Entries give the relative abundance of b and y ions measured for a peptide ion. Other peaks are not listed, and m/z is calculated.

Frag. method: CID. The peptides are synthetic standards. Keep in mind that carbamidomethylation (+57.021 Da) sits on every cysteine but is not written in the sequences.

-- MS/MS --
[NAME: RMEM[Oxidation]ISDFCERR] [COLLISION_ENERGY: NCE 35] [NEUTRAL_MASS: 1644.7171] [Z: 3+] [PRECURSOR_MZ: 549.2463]
m/e | Relative intensity | ion
:-: | :-: | :-:
166.114 | 11 | y2^2
175.119 | 3 | y1
209.099 | 1 | b3^2
230.635 | 1 | y3^2
288.149 | 4 | b2
310.650 | 1 | y4^2
331.220 | 5 | y2
339.159 | 2 | b5^2
382.675 | 1 | b6^2
384.185 | 100 | y5^2
417.191 | 3 | b3
440.189 | 1 | b7^2
441.698 | 3 | y6^2
460.263 | 1 | y3
485.214 | 3 | y7^2
513.723 | 4 | b8^2
541.756 | 1 | y8^2
564.227 | 3 | b4
615.274 | 1 | y9^2
620.293 | 1 | y4
658.259 | 1 | b10^2
677.311 | 3 | b5
736.310 | 5 | b11^2
745.315 | 7 | y11^2
764.343 | 1 | b6
767.362 | 1 | y5
879.370 | 22 | b7
882.389 | 3 | y6
969.421 | 1 | y7
1026.438 | 1 | b8
1082.505 | 1 | y8
1186.469 | 1 | b9
1315.512 | 5 | b10

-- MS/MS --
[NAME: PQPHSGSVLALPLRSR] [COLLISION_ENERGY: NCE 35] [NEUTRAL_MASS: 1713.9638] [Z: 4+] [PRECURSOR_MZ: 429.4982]
m/e | Relative intensity | ion
:-: | :-: | :-:
175.119 | 1 | y1
210.134 | 1 | y5^3
226.119 | 27 | b2
230.619 | 11 | b4^2
247.829 | 1 | y6^3
262.151 | 1 | y2
266.172 | 1 | y4^2
274.135 | 8 | b5^2
302.646 | 7 | b6^2
309.203 | 3 | y8^3
314.698 | 6 | y5^2
323.171 | 1 | b3
342.226 | 2 | y9^3
346.162 | 8 | b7^2
371.236 | 10 | y10^3
371.240 | 10 | y6^2
390.244 | 1 | y11^3
395.696 | 10 | b8^2
406.759 | 32 | y7^2
418.252 | 2 | y3
419.254 | 5 | y12^3
452.238 | 4 | b9^2
460.230 | 13 | b4
463.301 | 52 | y8^2
464.941 | 8 | y13^3
485.281 | 11 | b14^3
487.756 | 3 | b10^2
497.291 | 100 | y14^3
512.835 | 19 | y9^2
514.291 | 3 | b15^3
531.336 | 1 | y4
539.978 | 2 | y15^3
547.262 | 2 | b5
556.351 | 26 | y10^2
584.862 | 23 | y11^2
604.284 | 1 | b6
628.378 | 35 | y12^2
628.389 | 35 | y5
691.316 | 2 | b7
696.907 | 2 | y13^2
727.417 | 1 | b14^2
741.473 | 1 | y6
745.434 | 1 | y14^2
790.384 | 2 | b8
812.510 | 1 | y7
903.468 | 1 | b9
974.505 | 1 | b10

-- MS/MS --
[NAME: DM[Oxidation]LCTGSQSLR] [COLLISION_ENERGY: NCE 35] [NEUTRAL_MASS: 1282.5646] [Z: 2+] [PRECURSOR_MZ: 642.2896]
m/e | Relative intensity | ion
:-: | :-: | :-:
263.070 | 53 | b2
288.203 | 12 | y2
295.666 | 2 | y5^2
374.701 | 2 | y7^2
375.235 | 34 | y3
376.154 | 43 | b3
454.716 | 2 | y8^2
503.294 | 22 | y4
511.258 | 17 | y9^2
536.184 | 38 | b4
584.776 | 23 | y10^2
590.326 | 20 | y5
637.232 | 1 | b5
647.347 | 50 | y6
694.253 | 6 | b6
748.395 | 85 | y7
781.286 | 10 | b7
908.425 | 97 | y8
909.344 | 50 | b8
996.376 | 10 | b9
1021.510 | 100 | y9
1109.460 | 19 | b10
1168.545 | 1 | y10

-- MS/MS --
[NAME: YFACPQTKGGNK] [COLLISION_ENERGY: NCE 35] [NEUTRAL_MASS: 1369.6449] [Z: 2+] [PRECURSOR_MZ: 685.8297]
m/e | Relative intensity | ion
:-: | :-: | :-:
261.156 | 1 | y2
311.139 | 25 | b2
318.177 | 1 | y3
375.199 | 8 | y4
382.176 | 15 | b3
415.230 | 8 | y8^2
495.245 | 18 | y9^2
498.734 | 1 | b8^2
503.294 | 5 | y5
527.245 | 1 | b9^2
530.764 | 39 | y10^2
542.207 | 10 | b4
555.755 | 1 | b10^2
604.298 | 24 | y11^2
604.341 | 24 | y6
612.777 | 1 | b11^2
639.260 | 1 | b5
732.400 | 2 | y7
767.318 | 2 | b6
829.453 | 100 | y8
868.366 | 2 | b7
989.483 | 22 | y9
996.461 | 4 | b8
1053.482 | 2 | b9
1060.520 | 32 | y10
1110.504 | 3 | b10
1207.589 | 1 | y11
1224.547 | 5 | b11

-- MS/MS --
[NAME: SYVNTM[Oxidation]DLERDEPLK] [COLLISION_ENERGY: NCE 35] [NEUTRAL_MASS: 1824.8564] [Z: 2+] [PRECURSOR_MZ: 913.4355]
m/e | Relative intensity | ion
:-: | :-: | :-:
260.197 | 1 | y2
350.171 | 2 | b3
357.250 | 42 | y3
464.214 | 4 | b4
486.292 | 31 | y4
500.277 | 1 | y8^2
565.262 | 4 | b5
601.319 | 7 | y5
613.280 | 1 | b10^2
631.308 | 3 | y10^2
670.793 | 8 | b11^2
681.832 | 6 | y11^2
712.297 | 3 | b6
735.314 | 3 | b12^2
738.854 | 27 | y12^2
757.420 | 34 | y6
783.841 | 8 | b13^2
788.388 | 25 | y13^2
827.324 | 9 | b7
840.383 | 7 | b14^2
869.919 | 12 | y14^2
886.463 | 20 | y7
940.408 | 3 | b8
999.547 | 57 | y8
1069.451 | 4 | b9
1114.574 | 19 | y9
1225.552 | 9 | b10
1261.609 | 8 | y10
1340.579 | 84 | b11
1362.657 | 8 | y11
1469.621 | 100 | b12
1476.700 | 10 | y12
1566.674 | 1 | b13
1575.768 | 3 | y13
1679.758 | 16 | b14

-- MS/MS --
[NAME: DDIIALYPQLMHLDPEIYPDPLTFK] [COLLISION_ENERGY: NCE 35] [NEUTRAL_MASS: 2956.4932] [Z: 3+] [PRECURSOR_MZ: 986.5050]
m/e | Relative intensity | ion
:-: | :-: | :-:
294.181 | 1 | y2
303.186 | 1 | y5^2
344.145 | 4 | b3
395.229 | 1 | y3
409.226 | 2 | y7^2
457.229 | 5 | b4
490.758 | 1 | y8^2
508.313 | 1 | y4
528.266 | 10 | b5
547.300 | 2 | y9^2
605.366 | 19 | y5
641.350 | 15 | b6
660.348 | 29 | y11^2
720.393 | 5 | y6
762.400 | 1 | b13^2
774.403 | 1 | y13^2
804.414 | 15 | b7
817.445 | 31 | y7
819.913 | 7 | b14^2
842.933 | 9 | y14^2
868.440 | 3 | b15^2
901.467 | 3 | b8
908.453 | 6 | y15^2
932.961 | 6 | b16^2
964.995 | 9 | y16^2
980.509 | 2 | y8
989.503 | 1 | b17^2
1029.525 | 5 | b9
1071.035 | 28 | b18^2
1077.551 | 100 | y18^2
1093.593 | 9 | y9
1119.561 | 3 | b19^2
1142.609 | 7 | b10
1159.082 | 81 | y19^2
1215.624 | 44 | y20^2
1222.635 | 4 | y10
1225.601 | 2 | b21^2
1251.143 | 60 | y21^2
1273.650 | 4 | b11
1307.685 | 19 | y22^2
1319.688 | 9 | y11
1332.667 | 2 | b23^2
1406.201 | 2 | b24^2
1410.709 | 1 | b12
1421.740 | 2 | y24^2
1434.715 | 1 | y12
1523.793 | 2 | b13
1547.799 | 1 | y13
1638.820 | 7 | b14
1684.858 | 1 | y14
1735.872 | 1 | b15
1815.899 | 1 | y15
1864.915 | 1 | b16
1977.999 | 1 | b17